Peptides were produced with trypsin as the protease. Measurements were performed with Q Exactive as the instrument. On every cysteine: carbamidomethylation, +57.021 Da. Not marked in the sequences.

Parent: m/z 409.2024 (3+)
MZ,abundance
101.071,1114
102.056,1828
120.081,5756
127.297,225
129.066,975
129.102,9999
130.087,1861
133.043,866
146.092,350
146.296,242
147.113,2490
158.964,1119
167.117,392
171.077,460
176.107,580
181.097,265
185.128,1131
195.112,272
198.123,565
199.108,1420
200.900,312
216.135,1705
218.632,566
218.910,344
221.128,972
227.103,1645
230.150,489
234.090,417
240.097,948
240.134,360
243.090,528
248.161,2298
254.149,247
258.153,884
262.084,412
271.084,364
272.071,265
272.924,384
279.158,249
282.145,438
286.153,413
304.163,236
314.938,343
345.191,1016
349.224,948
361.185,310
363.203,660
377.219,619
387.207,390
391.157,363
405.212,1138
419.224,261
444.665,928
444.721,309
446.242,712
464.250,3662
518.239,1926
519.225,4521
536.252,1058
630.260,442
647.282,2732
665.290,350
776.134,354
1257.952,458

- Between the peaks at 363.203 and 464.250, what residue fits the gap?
  The gap equals 101.047 and corresponds to threonine (T), which has a residue mass of 101.048.

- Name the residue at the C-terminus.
  K (lysine).

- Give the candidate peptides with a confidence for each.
  SKFTPEQCTK (very strong, 99%)

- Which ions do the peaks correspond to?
  101.071 imm(Q) | 102.056 imm(E) | 120.081 imm(F) | 129.102 y1-H2O | 130.087 y1-NH3 | 133.043 imm(C(cam)) | 147.113 y1 | 198.123 b2-H2O | 199.108 b2-NH3 | 216.135 b2 | 227.103 int. PE | 230.150 y2-H2O | 234.090 int. CT-CO | 248.161 y2 | 262.084 int. CT | 345.191 b3-H2O | 363.203 b3 | 377.219 int. KFT | 446.242 b4-H2O | 464.250 b4 | 518.239 y4-H2O | 519.225 y4-NH3 | 536.252 y4 | 647.282 y5-H2O | 665.290 y5